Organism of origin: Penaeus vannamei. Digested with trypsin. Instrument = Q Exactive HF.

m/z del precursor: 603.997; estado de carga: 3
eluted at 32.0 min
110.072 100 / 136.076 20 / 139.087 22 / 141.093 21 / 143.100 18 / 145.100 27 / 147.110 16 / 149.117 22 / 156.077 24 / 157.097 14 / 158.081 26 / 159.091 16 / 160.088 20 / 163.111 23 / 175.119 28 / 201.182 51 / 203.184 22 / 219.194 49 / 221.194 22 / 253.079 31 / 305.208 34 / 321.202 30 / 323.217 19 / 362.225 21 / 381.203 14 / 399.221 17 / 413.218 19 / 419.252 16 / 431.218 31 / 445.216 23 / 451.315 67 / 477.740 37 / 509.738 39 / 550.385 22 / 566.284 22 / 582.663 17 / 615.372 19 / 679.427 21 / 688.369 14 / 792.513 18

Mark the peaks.
Imm-H (110.07), y1 (451.32), b5^2+ (509.74), b4^2+ (445.22), y2 (550.39), b2 (566.28), y3 (679.43), y4 (792.51), precursor-64^3+ (582.66), b1 (419.25), Imm-W (159.09), b3-64 (688.37)

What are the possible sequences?
[iTRAQ8plex]-NM[Oxidation]WHEIEVK[iTRAQ8plex]
Reliability: 0.99

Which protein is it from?
Uncharacterized protein (C7M84_024661, A0A3R7NAX5), residues 203 to 211.

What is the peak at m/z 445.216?
For m/z 445.216, the assignment is b4^2+: the first 4 residues (NMWH), charge 2+.